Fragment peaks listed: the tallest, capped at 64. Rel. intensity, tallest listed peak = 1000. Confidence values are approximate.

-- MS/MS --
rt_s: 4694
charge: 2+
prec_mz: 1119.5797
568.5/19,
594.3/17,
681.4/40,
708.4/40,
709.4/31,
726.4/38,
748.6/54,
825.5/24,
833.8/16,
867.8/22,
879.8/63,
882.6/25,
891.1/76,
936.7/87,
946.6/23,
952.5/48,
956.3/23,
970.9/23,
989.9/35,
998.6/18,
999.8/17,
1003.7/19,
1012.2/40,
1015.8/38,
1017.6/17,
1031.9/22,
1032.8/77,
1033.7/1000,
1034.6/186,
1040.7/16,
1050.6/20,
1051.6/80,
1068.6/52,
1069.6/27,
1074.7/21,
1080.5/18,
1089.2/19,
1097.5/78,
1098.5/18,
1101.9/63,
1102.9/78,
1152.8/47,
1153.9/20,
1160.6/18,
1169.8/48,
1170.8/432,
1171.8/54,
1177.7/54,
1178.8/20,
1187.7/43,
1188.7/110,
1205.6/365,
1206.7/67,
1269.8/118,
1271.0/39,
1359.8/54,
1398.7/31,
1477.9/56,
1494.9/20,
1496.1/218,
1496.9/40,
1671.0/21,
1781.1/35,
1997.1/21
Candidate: TNLENGNPEVHPGPTLLNVGR[Label:13C(6)15N(4)] 0.99
Formula: C89[13C]6H154N26[15N]4O32 | Monoisotopic mass: 2237.1428 Da | Error: +0.9 ppm | Explained intensity: 81% | Backbone bonds with an ion: 11 of 20 | From protein: 6-phosphogluconate dehydrogenase, decarboxylating (NWMN_2201, A0A0H3KID5) | Species: Staphylococcus aureus | Observed mass: 2237.145 Da | Order not fixed by the main ion series: T1-N2, L3-E4, N5-N7, P8-E9, P14-T15, L17-V19, G20-R21
Explained peaks:
m/z 568.5: y5
m/z 681.4: y6
m/z 726.4: b7-NH3
m/z 748.6: y14 2+
m/z 879.8: y8
m/z 891.1: y17 2+
m/z 936.7: y9
m/z 946.6: y18-H2O 2+
m/z 952.5: b9-NH3
m/z 1012.2: y19 2+
m/z 1015.8: y10-H2O
m/z 1033.7: y10
m/z 1034.6: y10 M+1
m/z 1050.6: b10-H2O
m/z 1051.6: b10-NH3
m/z 1068.6: b10
m/z 1069.6: b10 M+1
m/z 1152.8: y11-H2O
m/z 1153.9: y11-H2O M+1
m/z 1170.8: y11
m/z 1171.8: y11 M+1
m/z 1177.7: a11
m/z 1187.7: b11-H2O
m/z 1188.7: b11-NH3
m/z 1205.6: b11
m/z 1206.7: b11 M+1
m/z 1269.8: y12
m/z 1271.0: y12 M+1
m/z 1359.8: b13
m/z 1477.9: y14-H2O
m/z 1496.1: y14
m/z 1496.9: y14 M+1
m/z 1671.0: b16
m/z 1781.1: y17
m/z 1997.1: b19

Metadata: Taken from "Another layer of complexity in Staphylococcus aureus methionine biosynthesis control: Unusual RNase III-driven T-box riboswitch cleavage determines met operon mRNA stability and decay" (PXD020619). The sample material stems from Staphylococcus aureus subsp. aureus str. Newman. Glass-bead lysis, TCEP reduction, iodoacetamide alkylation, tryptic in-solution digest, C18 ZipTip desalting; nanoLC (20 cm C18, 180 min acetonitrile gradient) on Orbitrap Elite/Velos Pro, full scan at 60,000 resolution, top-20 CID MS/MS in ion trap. The protease here was trypsin. Precursor fragmentation: CID. MS2 resolution: low (0.5 m/z tolerance).